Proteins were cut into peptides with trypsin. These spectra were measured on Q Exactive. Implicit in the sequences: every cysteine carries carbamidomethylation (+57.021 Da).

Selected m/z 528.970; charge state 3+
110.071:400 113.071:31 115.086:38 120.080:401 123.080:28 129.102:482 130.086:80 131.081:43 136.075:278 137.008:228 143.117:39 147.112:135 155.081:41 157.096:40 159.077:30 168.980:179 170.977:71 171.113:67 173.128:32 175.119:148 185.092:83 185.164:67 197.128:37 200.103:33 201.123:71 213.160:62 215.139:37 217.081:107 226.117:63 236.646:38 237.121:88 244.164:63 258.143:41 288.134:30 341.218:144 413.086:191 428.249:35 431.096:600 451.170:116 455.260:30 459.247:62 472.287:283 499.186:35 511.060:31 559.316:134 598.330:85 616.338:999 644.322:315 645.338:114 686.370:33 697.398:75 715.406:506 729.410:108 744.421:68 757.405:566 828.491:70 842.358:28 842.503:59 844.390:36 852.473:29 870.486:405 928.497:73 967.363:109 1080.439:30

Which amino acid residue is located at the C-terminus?
Arginine, written R.

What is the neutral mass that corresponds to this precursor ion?
1583.888 Da, found by subtracting 1.00728 from the m/z and multiplying the difference by 3.

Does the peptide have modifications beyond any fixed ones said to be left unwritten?
No, none to report.

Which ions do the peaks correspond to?
y1 +R = 175.12 | y4 +PSI = 472.29 | y4++ = 236.65 | y5 +S = 559.32 | y6 +G = 616.34 | y7 +V = 715.41 | y8 +L = 828.49 | b4 = 428.25 | b5++ +S = 258.14 | b6 +E = 644.32 | b7 +L = 757.41 | b8 +L = 870.49 | y4-NH3 = 455.26 | y6-H2O = 598.33 | y7-H2O = 697.40 | b8-H2O = 852.47 | a7 = 729.41 | internal VG-CO = 129.10 | internal VG = 157.10 | internal IS-CO = 173.13 | internal SP = 185.09 | internal LV-CO = 185.16 | internal IS = 201.12 | internal LV = 213.16 | internal SE = 217.08

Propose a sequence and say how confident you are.
KGEISELLVGSPSIR
ID confidence: 99%

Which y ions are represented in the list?
y1, y4, y5, y6, y7 and y8.

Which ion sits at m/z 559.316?
The ion at m/z 559.316 is y5, corresponding to the last 5 residues (SPSIR), charge 1+.

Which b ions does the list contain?
b4, b5, b6, b7 and b8.

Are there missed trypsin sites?
Cleavage did not occur after K1; the total is 1.